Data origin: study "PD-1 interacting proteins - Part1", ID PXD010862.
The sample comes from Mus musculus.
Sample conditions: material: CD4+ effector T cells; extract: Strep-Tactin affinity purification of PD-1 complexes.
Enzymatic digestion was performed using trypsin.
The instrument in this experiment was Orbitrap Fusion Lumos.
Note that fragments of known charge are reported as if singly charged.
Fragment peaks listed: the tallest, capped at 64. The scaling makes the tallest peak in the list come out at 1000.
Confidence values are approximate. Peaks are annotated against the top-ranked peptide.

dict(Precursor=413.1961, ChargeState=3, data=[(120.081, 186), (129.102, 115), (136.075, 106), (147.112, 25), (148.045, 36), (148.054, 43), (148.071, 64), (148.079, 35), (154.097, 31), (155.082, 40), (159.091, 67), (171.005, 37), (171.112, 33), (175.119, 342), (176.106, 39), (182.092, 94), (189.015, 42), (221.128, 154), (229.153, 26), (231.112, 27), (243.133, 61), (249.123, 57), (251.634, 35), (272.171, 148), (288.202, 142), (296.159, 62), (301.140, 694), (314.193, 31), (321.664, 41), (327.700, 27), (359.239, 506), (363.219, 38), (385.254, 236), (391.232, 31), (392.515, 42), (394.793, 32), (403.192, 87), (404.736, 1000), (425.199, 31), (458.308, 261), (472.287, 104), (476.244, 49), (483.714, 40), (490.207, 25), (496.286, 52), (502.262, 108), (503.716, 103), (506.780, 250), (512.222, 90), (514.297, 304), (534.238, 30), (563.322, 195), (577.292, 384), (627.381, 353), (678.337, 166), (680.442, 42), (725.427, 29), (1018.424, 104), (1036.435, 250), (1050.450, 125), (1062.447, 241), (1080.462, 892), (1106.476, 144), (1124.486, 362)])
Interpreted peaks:
b2 171.112
y1 175.119
y4²⁺ 251.634
y8²⁺ 483.714
y4 502.262
y9²⁺ 534.238
y9-NH3 1050.450
y10-H2O 1106.476
y10 1124.486
Peptide: LGTPELSPTER, carrying a calcium ion in place of two protons (+37.947 Da) at an undetermined site
Assignment confidence: 0.40